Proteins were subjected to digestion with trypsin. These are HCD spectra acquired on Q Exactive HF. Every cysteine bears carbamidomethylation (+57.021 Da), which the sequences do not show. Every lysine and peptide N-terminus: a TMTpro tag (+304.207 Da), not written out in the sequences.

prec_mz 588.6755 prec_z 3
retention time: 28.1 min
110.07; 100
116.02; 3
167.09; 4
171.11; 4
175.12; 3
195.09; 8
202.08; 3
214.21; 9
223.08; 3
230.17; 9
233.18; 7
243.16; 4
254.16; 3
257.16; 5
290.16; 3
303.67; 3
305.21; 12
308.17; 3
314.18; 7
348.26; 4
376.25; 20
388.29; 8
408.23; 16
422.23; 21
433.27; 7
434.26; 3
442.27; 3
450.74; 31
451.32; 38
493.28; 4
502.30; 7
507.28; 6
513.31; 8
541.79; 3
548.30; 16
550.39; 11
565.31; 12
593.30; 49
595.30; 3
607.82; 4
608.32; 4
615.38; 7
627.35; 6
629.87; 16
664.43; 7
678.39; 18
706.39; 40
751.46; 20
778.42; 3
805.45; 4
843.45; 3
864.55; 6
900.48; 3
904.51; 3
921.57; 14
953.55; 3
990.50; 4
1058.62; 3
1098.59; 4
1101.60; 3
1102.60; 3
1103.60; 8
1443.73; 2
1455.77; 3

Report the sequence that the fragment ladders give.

The precursor is at m/z 588.6755, its charge is 3+, and its neutral mass is 1763.005 Da.

y series, read from the C-terminus, beginning at water plus a proton (19.018):
y1 451.32: +432.30 = K(+304.21)
y2 550.39: +99.07 = V
y3 664.43: +114.04 = N
y4 751.46: +87.03 = S
y5 864.55: +113.09 = L/I
y6 921.57: +57.02 = G
y7 1058.62: +137.05 = H
From the last y ion to the intact peptide (MH+): 705.39 = unidentified residues

From the N-terminus, the b series, with one proton (1.007) as its origin:
b1 376.25: +375.24 = A with the terminal +304.21
b2 433.27: +57.02 = G
b3 593.30: +160.03 = C(+57.02)
b4 706.39: +113.09 = L/I
b5 843.45: +137.06 = H
b6 900.48: +57.03 = G

The match is the peptide AGCIHGLSNVK. Its calculated mass is 1763.001 Da. Note that the steps do not separate L from I.

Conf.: 0.99
Fragment ions:
mz,ion
451.32,y1
550.39,y2
664.43,y3
751.46,y4
864.55,y5
921.57,y6
1058.62,y7
376.25,b1
433.27,b2
593.30,b3
706.39,b4
843.45,b5
422.23,b5²⁺
900.48,b6
450.74,b6²⁺
507.28,b7²⁺
607.82,b9²⁺
541.79,b8-H2O²⁺
348.26,a1
565.31,a3
678.39,a4
167.09,int(HG-CO)
171.11,int(GL)
195.09,int(HG)
202.08,int(SN)
308.17,int(IHG)
110.07,Imm-H
305.21,whole tag
608.32,b9²⁺ 13C